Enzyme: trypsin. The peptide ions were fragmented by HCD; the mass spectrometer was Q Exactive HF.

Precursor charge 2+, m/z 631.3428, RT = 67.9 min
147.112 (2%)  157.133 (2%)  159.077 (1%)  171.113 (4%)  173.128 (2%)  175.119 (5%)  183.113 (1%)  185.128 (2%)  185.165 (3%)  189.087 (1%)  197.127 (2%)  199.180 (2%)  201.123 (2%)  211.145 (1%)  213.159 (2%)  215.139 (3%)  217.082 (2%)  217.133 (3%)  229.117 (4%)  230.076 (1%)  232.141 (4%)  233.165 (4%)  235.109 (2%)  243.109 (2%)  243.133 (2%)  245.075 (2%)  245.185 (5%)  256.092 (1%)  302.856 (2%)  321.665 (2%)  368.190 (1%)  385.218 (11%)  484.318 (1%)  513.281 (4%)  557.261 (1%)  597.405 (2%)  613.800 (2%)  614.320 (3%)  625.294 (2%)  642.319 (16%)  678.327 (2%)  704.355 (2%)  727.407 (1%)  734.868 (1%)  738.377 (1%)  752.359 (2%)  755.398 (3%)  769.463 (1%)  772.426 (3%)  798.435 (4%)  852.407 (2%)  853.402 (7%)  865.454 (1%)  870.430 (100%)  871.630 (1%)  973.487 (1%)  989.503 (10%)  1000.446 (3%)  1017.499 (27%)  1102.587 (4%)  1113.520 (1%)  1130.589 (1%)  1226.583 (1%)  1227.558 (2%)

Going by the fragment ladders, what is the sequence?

Precursor at m/z 631.3428 and 2+, hence neutral mass 1260.671 Da.

Take a proton (1.007) as the start and read the b series from the N-terminus:
b 385.218: +384.211 = a gap, not read here
b 513.281: +128.063 = Q
b 642.319: +129.038 = E
b 755.398: +113.079 = L/I
b 870.430: +115.032 = D
b 1017.499: +147.069 = F
b 1130.589: +113.090 = L/I
MH+ minus water minus the last b ion: 113.08 = L/I

Result: [gap 384.211]QELDFLL, incomplete where a mass is shown. L stands for leucine or isoleucine, which have the same mass.

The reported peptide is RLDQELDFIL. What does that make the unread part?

The gap of 384.211 is RLD, calculated 384.212.
Peptide mass: 1260.671 Da (calculated).

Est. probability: 99%
Assigned peaks:
| m/z | ion |
|---|---|
| 245.19 | y_2 +IL |
| 385.22 | b_3 +RLD |
| 513.28 | b_4 +Q |
| 642.32 | b_5 +E |
| 321.67 | b_5^2+ |
| 755.40 | b_6 +L |
| 870.43 | b_7 +D |
| 1017.50 | b_8 +F |
| 1130.59 | b_9 +I |
| 368.19 | b_3-NH3 |
| 625.29 | b_5-NH3 |
| 738.38 | b_6-NH3 |
| 852.41 | b_7-H2O |
| 853.40 | b_7-NH3 |
| 727.41 | a_6 |
| 989.50 | a_8 |
| 1102.59 | a_9 |
| 201.12 | internal LD-CO |
| 215.14 | internal EL-CO |
| 229.12 | internal LD |
| 243.13 | internal EL |